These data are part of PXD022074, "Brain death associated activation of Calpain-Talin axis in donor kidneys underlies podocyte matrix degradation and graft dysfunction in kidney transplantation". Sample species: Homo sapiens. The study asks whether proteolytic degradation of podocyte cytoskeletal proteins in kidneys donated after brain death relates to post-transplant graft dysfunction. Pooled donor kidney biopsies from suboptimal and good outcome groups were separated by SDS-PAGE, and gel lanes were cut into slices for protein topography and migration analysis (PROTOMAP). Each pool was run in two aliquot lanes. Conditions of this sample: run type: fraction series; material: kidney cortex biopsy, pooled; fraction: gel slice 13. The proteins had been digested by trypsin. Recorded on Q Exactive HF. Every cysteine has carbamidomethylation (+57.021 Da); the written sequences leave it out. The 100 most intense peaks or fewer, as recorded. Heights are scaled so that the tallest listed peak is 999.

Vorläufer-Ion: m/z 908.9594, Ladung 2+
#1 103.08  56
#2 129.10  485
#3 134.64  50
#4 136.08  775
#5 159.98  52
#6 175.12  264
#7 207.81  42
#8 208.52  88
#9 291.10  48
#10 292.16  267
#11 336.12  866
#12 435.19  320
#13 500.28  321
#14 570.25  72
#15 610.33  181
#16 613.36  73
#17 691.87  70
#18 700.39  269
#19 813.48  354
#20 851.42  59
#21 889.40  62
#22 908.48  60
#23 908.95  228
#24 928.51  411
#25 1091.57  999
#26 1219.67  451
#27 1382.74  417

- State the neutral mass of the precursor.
  In daltons, 1815.904, from (m/z − 1.00728) × 2.

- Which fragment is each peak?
  175.12	y1
500.28	y4
613.36	y5
700.39	y6
813.48	y7
928.51	y8
1091.57	y9
1219.67	y10
610.33	y10++
1382.74	y11
691.87	y11++
336.12	b3
435.19	b4
889.40	b7
292.16	YK internal
570.25	YKYD internal
136.08	immonium Y

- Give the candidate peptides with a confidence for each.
  DGYVYKYDLSLPVER
Match confidence: near certain, 99%